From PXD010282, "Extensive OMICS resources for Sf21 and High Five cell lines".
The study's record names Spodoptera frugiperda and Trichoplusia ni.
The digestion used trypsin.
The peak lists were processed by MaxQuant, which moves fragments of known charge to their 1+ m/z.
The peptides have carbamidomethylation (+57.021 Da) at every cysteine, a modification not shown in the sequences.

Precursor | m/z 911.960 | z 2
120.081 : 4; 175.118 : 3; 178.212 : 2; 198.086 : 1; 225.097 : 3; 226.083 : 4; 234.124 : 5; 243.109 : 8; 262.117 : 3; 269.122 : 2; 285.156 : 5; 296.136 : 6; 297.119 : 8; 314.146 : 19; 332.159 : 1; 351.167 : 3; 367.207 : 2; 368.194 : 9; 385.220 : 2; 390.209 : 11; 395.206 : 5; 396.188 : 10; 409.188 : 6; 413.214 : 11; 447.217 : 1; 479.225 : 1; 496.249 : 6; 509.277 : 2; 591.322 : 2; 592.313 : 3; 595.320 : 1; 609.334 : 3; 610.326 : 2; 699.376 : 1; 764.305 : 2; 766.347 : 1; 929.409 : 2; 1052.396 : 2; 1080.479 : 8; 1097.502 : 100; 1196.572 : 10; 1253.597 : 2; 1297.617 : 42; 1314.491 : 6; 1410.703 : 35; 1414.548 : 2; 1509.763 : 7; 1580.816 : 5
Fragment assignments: 1097.502 is y9, 1297.617 is y11, 1410.703 is y12, 314.146 is b3, 390.209 is y3, 413.214 is b4, 1196.572 is y10, 396.188 is b4-NH3, 243.109 is b2, 1080.479 is y9-NH3, 297.119 is b3-NH3, 1509.763 is y13, 296.136 is b3-H2O, 395.206 is b4-H2O, 1580.816 is y14, 234.124 is FN-CO internal, 285.156 is NAV internal, 120.081 is imm F, 226.083 is b2-NH3, 262.117 is FN internal, 609.334 is b6-H2O, 225.097 is b2-H2O, 175.118 is y1, 610.326 is b6-NH3, 385.220 is a4, 509.277 is b5-NH3, 929.409 is y7, 766.347 is y6, 332.159 is PAY internal, 479.225 is PAYF internal
Candidate: QNAVITVPAYFNDSQR
Probability: 0.99
Mods: none
Formula: C80H123N23O26
Monoisotopic mass: 1821.9010 Da
Explained intensity: 86%
Backbone bonds with an ion: 10 of 15
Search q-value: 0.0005
Observed mass: 1821.905 Da
Peptide ends: one end was not made by the enzyme
Residues whose order the peaks leave open: Q1-N2, P8-A9, F11-D13, S14-Q15